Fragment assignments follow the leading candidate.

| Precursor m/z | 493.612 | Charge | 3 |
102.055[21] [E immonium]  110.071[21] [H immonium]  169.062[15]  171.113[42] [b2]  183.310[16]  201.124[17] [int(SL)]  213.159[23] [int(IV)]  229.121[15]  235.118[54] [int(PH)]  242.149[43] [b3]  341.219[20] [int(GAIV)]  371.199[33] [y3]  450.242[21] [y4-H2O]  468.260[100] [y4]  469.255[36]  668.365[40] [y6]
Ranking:
1. LGAIVEEVSLPHSK: very likely, 90%
Chemical formula: C66H111N17O21
Monoisotopic mass: 1477.8140 Da
Intensity explained: 84%
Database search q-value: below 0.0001
Protein match: Glutamyl-tRNA(Gln) amidotransferase subunit A (gatA, Q04M41)
Location: 288-301
Organism: Streptococcus pneumoniae
Stretches of unproven order: L1-G2, I4-V8, S9-L10, H12-K14

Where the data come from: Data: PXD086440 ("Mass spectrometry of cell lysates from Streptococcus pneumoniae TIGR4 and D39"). Species in the dataset: Streptococcus pneumoniae TIGR4 and Streptococcus pneumoniae D39. Conditions of this sample: strain: D39; genotype: wild type; material: cell lysate; extract: size-exclusion fractions 4-5, >10 kDa, SDS-PAGE band. The peptides result from digestion with trypsin. Note that the instrument was Q Exactive HF.